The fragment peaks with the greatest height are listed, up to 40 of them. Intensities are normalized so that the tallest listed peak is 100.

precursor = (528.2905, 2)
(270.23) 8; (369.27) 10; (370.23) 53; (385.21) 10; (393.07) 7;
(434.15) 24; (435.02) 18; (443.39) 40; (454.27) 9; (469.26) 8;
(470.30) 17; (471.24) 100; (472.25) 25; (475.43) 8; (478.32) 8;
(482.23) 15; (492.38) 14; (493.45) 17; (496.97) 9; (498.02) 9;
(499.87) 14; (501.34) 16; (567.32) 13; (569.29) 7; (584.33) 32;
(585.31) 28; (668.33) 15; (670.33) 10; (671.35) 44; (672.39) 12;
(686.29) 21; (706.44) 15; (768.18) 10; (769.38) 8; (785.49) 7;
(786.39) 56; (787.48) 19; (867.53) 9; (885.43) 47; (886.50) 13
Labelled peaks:
ion	m/z
y3 +GQR[Label:13C(6)15N(4)]	370.23
y4 +T	471.24
y5 +I	584.33
y6 +S	671.35
y7 +D	786.39
y8 +V	885.43
y8(2+)	443.39
y9(2+) +I	499.87
b3 +GIV	270.23
b4 +D	385.21
b7 +SIT	686.29
b7-H2O	668.33
b5-H2O or y4-NH3	454.27
b6-H2O or y5-NH3	567.32
y6 13C	672.39
y7 13C	787.48
y8 13C	886.50
Proposed peptides:
#1 GIVDSITGQR[Label:13C(6)15N(4)] (prob. 0.99)
PTMs: a heavy SILAC label on R10; Molecular formula: C37[13C]6H76N10[15N]4O16; Matched intensity: 63%; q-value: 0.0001; Protein: Desmoplakin (DSP, P15924); Protein's organism: Homo sapiens; Observed mass: 1054.566 Da

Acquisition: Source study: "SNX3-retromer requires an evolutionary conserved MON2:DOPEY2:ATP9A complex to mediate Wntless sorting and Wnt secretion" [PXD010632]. This one is from Homo sapiens. Sample details: strain: RPE-1; material: cell lysate; extract: GFP nanotrap immunoprecipitation; silac channels: GFP (light), GFP-SNX3 (medium), GFP-SNX12 (heavy). Protease: trypsin. Fragmentation was carried out by CID, with LTQ Orbitrap Velos as the instrument. The fragment scans are low resolution (about ±0.5 m/z).